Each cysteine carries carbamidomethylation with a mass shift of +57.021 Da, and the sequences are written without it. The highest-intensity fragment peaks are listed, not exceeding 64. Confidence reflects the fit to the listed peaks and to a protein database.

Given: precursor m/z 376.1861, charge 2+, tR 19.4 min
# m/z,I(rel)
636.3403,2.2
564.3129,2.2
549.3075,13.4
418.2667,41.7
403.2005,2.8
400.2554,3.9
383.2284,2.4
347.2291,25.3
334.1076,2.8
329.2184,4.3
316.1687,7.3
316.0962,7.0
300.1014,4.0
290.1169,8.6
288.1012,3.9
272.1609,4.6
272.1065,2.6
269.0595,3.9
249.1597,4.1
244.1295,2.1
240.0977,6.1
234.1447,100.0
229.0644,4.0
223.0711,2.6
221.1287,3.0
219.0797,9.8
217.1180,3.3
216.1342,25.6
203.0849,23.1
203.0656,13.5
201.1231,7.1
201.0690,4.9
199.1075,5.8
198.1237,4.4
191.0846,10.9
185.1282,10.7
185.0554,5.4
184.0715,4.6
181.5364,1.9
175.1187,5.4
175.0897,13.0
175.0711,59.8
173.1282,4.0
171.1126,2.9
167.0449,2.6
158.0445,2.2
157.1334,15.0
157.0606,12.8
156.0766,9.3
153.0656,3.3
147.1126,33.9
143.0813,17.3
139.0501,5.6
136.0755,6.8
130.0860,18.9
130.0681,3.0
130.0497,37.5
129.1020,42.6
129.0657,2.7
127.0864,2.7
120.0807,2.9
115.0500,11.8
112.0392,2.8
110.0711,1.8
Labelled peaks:
y1	147.1126
y2	234.1447
y3	347.2291
y4	418.2667
y5	549.3075
y6	636.3403
b2	203.0656
b3	334.1076
y1-H2O	129.1020
y1-NH3	130.0860
y2-H2O	216.1342
y2-NH3	217.1180
y3-H2O	329.2184
y4-H2O	400.2554
y4-NH3²⁺	201.1231
b2-H2O	185.0554
b3-H2O	316.0962
a2	175.0711
internal AL-CO	157.1334
internal MA-CO	175.0897
internal AL	185.1282
internal SM-CO	191.0846
internal SM-H2O	201.0690
internal MA	203.0849
internal SM	219.0797
internal SMA-H2O	272.1065
internal ALS	272.1609
internal SMA	290.1169
internal MAL	316.1687
internal SMAL	403.2005
Matches:
1) DSMALSK [99%]
Formula: C30H54N8O12S; Theoretical neutral mass: 750.3582 Da; Explained intensity: 73%; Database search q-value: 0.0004; Taxon: Mus musculus; Observed mass: 750.358 Da

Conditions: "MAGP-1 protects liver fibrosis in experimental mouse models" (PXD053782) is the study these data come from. Derived from Mus musculus. The sample: material: liver extracellular matrix scaffold; genotype: wild type (Mfap2+/+ littermate); treatment: carbon tetrachloride (CCl4) injection; time: 8 weeks of CCl4; extract: decellularized insoluble matrix, in-solution digest. The enzyme used for digestion was trypsin. For these measurements the instrument was LTQ Orbitrap Elite and fragmentation was done by HCD.